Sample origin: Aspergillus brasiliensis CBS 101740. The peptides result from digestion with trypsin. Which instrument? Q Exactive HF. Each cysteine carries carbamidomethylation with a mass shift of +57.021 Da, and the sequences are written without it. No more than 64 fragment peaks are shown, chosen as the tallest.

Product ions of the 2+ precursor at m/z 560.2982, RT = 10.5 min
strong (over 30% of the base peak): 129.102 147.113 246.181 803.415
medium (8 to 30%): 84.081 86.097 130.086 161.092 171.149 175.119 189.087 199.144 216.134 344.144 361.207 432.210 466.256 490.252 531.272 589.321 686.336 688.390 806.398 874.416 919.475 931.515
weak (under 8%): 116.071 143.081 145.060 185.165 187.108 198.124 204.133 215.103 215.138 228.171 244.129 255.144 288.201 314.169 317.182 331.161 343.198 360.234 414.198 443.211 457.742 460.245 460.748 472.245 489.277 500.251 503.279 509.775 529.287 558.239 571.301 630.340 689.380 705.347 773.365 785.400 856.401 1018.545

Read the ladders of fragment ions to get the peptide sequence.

Taking the precursor at m/z 560.2982 with its charge of 2+, we get a neutral mass of 1118.582 Da.

y series, read from the C-terminus, starting from water plus a proton (19.018):
y1 147.113: +128.095 = K
y2 246.181: +99.068 = V
y3 361.207: +115.026 = D
y4 490.252: +129.045 = E
y5 589.321: +99.069 = V
y6 688.390: +99.069 = V
y7 803.415: +115.025 = D
y8 931.515: +128.100 = K
y9 1018.545: +87.030 = S
From the final y ion to the full peptide (MH+): 101.04 = T

b fragments, read from the N-terminus, starting with one proton (1.007):
b2 189.087: +188.080 = maybe G + M, or S + T; order not shown
b3 317.182: +128.095 = K
b4 432.210: +115.028 = D
b5 531.272: +99.062 = V
b6 630.340: +99.068 = V
b8 874.416: +244.076 = maybe D + E, or M(+15.99) + P; order not shown
Last b ion to MH+ minus water: 227.16 = maybe K + V; order not shown

Match = TSKDVVEDVK, mass (calc.) = 1118.582 Da.

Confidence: 0.99
What each peak is: 84.08 [immonium K-NH3] | 129.10 [y1-H2O] | 130.09 [y1-NH3] | 147.11 [y1] | 161.09 [a2] | 171.15 [internal-VV-CO] | 187.11 [internal-DV-CO] | 189.09 [b2] | 198.12 [internal-SK-H2O] | 199.14 [internal-VV] | 215.10 [internal-DV] | 216.13 [internal-SK] | 228.17 [y2-H2O] | 244.13 [internal-KD] | 246.18 [y2] | 314.17 [internal-DVV] | 317.18 [b3] | 331.16 [internal-SKD] | 343.20 [y3-H2O] | 344.14 [internal-VED] | 361.21 [y3] | 414.20 [b4-H2O] | 432.21 [b4] | 443.21 [internal-DVVE] | 457.74 [y8-NH3 2+] | 466.26 [y8 2+] | 472.25 [y4-H2O] | 490.25 [y4] | 503.28 [a5] | 509.78 [y9 2+] | 531.27 [b5] | 571.30 [y5-H2O] | 589.32 [y5] | 630.34 [b6] | 688.39 [y6] | 785.40 [y7-H2O] | 803.42 [y7] | 856.40 [b8-H2O] | 874.42 [b8] | 931.52 [y8] | 1018.55 [y9]